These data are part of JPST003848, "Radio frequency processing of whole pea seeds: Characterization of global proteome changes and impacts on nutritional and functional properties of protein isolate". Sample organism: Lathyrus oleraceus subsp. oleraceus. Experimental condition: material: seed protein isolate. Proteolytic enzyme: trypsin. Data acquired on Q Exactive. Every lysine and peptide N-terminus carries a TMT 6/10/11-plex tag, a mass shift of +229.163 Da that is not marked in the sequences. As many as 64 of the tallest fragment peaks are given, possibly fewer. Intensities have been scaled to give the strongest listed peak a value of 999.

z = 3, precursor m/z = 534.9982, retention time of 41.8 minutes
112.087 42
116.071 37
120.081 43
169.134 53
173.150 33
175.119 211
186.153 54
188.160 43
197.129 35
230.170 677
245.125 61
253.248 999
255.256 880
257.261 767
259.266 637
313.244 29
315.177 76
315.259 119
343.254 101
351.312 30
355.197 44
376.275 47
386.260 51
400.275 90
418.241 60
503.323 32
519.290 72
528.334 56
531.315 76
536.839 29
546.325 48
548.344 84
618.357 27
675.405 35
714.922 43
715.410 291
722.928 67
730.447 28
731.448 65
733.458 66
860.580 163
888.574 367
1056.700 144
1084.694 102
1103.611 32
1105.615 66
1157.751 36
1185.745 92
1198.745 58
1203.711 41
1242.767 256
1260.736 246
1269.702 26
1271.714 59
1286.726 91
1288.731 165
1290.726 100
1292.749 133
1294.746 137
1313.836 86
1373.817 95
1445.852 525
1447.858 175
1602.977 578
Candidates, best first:
1. LGMKPVTGVSR 99%
Modified residues: only the fixed ones
Calculated mass: 1601.9693 Da
Mass error: +2.2 ppm
Matched intensity: 40%
Bonds covered: 9 of 10
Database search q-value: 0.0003
Source protein: NAC-A/B domain-containing protein (KIW84_032764, A0A9D4XU61)
Taxon: Pisum sativum
Precursor neutral mass: 1601.973 Da
Residues the ladder does not order: V9-S10
Assignments:
m/z 175.119: y1
m/z 418.241: y4
m/z 519.290: y5
m/z 618.357: y6
m/z 715.410: y7
m/z 536.839: y8^2
m/z 1203.711: y9
m/z 1260.736: y10
m/z 343.254: b1
m/z 400.275: b2
m/z 531.315: b3
m/z 888.574: b4
m/z 1084.694: b6
m/z 1185.745: b7
m/z 1242.767: b8
m/z 245.125: y2-NH3
m/z 315.259: a1
m/z 503.323: a3
m/z 860.580: a4
m/z 1056.700: a6
m/z 1157.751: a7
m/z 1602.977: parent
m/z 355.197: internal PVTG
m/z 546.325: internal GMK
m/z 112.087: immonium R-NH3
m/z 230.170: intact tag